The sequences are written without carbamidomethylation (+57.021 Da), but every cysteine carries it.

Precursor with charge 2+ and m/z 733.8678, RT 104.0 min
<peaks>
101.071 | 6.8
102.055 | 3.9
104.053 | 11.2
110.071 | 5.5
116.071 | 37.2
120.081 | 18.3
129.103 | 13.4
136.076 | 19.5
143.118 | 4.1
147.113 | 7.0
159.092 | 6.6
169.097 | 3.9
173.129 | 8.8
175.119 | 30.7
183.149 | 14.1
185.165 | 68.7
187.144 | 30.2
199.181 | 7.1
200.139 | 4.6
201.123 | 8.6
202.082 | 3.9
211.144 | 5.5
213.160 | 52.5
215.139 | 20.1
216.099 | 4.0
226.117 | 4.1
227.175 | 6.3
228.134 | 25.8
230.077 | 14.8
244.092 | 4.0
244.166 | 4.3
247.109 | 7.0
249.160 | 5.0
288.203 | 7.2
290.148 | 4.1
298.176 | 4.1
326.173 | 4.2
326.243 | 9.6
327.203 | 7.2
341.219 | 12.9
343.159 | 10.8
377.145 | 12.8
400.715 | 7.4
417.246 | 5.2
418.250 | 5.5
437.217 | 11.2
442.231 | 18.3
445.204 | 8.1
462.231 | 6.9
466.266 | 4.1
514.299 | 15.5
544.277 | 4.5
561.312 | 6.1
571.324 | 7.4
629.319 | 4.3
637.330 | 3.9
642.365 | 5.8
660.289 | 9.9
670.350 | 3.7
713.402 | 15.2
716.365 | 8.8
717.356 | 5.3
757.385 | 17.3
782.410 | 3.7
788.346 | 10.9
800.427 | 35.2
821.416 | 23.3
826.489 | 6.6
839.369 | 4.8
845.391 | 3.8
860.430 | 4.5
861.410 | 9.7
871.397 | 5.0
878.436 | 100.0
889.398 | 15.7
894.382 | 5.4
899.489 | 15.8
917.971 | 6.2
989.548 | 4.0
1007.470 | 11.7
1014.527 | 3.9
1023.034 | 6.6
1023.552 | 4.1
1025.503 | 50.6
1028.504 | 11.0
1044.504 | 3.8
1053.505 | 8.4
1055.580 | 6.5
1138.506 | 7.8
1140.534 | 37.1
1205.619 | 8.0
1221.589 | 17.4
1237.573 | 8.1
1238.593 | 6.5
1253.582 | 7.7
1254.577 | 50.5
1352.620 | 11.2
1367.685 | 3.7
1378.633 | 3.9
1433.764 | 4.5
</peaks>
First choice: VLNDFGSPSIFDR
Conf.: confident
Molecular formula: C66H99N17O21
Theoretical neutral mass: 1465.7201 Da
Error: +0.6 ppm
Cleavages seen: 9 of 12
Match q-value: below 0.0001
Protein match: Small heat shock protein (hspF, Q1MI33)
Location: 58-70
Measured neutral mass: 1465.721 Da
Ion assignments:
175.119	y1
290.148	y2
437.217	y3
637.330	y5
821.416	y7
878.436	y8
1025.503	y9
1140.534	y10
1254.577	y11
213.160	b2
327.203	b3
442.231	b4
716.365	y6-H2O
717.356	y6-NH3
860.430	y8-H2O
861.410	y8-NH3
185.165	a2
173.129	int(SI-CO)
200.139	int(LN-CO)
201.123	int(SI)
202.082	int(ND-CO)
228.134	int(LN)
230.077	int(ND)
298.176	int(PSI)
343.159	int(LND)
377.145	int(NDF)
120.081	imm(F)
Likely interfering peptide: ARDTTDQTPLSSVQDLTDYIAAGNKPR, 4+, precursor 734.12. Ions: y6 642.365, y7 713.402, y8 826.489, b8 889.398, y9 989.548

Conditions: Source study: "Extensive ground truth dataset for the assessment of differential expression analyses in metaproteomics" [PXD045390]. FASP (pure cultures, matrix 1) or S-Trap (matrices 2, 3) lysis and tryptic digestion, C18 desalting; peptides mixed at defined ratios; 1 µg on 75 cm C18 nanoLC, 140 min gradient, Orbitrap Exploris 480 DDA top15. The peptides come from proteins digested with trypsin. Acquisition: HCD on Orbitrap Exploris 480.